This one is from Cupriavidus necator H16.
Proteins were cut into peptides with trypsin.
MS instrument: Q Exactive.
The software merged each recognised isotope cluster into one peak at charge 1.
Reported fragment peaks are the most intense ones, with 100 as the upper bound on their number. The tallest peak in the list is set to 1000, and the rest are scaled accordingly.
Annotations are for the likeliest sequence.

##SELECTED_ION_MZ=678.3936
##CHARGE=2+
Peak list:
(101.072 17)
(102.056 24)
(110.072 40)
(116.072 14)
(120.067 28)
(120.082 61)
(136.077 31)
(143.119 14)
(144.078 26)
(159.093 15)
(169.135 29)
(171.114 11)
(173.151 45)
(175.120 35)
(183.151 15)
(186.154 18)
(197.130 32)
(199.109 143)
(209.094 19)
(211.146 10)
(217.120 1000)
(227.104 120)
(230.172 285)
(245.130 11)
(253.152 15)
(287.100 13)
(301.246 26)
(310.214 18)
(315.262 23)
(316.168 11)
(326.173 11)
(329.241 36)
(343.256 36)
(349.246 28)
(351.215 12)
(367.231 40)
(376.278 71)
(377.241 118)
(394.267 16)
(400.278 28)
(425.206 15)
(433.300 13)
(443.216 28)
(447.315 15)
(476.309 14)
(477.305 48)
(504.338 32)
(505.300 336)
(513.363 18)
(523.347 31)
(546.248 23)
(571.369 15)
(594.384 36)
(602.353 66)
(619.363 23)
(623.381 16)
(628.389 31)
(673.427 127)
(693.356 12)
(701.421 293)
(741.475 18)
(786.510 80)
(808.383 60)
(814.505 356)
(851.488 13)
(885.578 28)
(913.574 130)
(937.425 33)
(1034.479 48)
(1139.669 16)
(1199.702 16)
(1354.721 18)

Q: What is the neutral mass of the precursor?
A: (m/z − 1.00728) × 2 = 1354.773 Da.

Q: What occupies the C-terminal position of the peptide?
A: Threonine (T).

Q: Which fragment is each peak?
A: 101.072 imm. Q, 102.056 y1-H2O, 120.067 y1, 120.082 imm. F, 169.135 int PV-CO, 197.130 int PV, 199.109 y2-H2O, 209.094 int PE-H2O, 217.120 y2, 227.104 int PE, 230.172 whole tag, 310.214 int PVL, 326.173 int VPE, 349.246 a1, 377.241 b1, 425.206 y4-H2O, 443.216 y4, 477.305 a2, 505.300 b2, 602.353 b3, 673.427 a4, 701.421 b4, 786.510 a5, 814.505 b5, 851.488 y8, 885.578 a6, 913.574 b6, 1139.669 b8

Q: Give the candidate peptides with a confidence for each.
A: [TMT6plex]-FQPVLVPEPT
Match probability: 0.99